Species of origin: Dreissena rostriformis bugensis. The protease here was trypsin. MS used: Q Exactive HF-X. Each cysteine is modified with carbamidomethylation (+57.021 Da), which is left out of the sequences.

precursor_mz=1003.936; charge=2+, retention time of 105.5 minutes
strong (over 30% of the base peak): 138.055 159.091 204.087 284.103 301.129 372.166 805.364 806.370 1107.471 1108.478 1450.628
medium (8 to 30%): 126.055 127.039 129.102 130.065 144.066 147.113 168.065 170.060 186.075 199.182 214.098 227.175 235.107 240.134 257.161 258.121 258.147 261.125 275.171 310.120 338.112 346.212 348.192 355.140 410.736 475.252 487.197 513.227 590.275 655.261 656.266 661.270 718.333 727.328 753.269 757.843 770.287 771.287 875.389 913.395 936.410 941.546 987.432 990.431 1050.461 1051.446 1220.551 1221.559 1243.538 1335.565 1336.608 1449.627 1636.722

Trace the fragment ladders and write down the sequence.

In neutral form, the 2+ precursor at m/z 1003.936 has a mass of 2005.857 Da.

Start at 19.018 (water plus a proton) and follow the y series from the C-terminus:
y1 147.113: +128.095 = K
y2 275.171: +128.058 = Q
y3 346.212: +71.041 = A
y4 475.252: +129.040 = E
y5 590.275: +115.023 = D
y6 718.333: +128.058 = Q
y7 805.364: +87.031 = S
y8 936.410: +131.046 = M
y9 1050.461: +114.051 = N
y10 1107.471: +57.010 = G
y11 1220.551: +113.080 = L/I
y12 1335.565: +115.014 = D
y13 1449.627: +114.062 = N
Going from the last y ion to the whole peptide (MH+): 557.24 = a gap of unknown composition

b series, read from the N-terminus, starting from a proton (1.007):
b2 301.129: +300.122 = maybe H + Y, or N + W; order not shown
b3 372.166: +71.037 = A

Between the cleavages of b 372.166 and y 1449.627, by the precursor mass: 186.08 = W

Sequence with mass gaps: <gap 300.122>AWNDLGNMSQDEAQK. Mass does not tell L from I, so L stands for either.

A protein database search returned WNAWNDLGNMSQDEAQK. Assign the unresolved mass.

300.122 Da is WN, whose residues add up to 300.122.
Calculated mass 2005.859 Da; observed 2005.857 Da.

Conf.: 99%
Fragment annotation: 129.10 = y1-H2O, 147.11 = y1, 159.09 = imm. W, 257.16 = y2-H2O, 258.15 = y2-NH3, 275.17 = y2, 284.10 = b2-NH3, 301.13 = b2, 346.21 = y3, 355.14 = b3-NH3, 372.17 = b3, 475.25 = y4, 590.28 = y5, 655.26 = b5-NH3, 718.33 = y6, 770.29 = b6-NH3, 805.36 = y7, 806.37 = y7 iso1, 936.41 = y8, 1050.46 = y9, 1107.47 = y10, 1108.48 = y10 iso1, 1220.55 = y11, 1221.56 = y11 iso1, 1335.57 = y12, 1449.63 = y13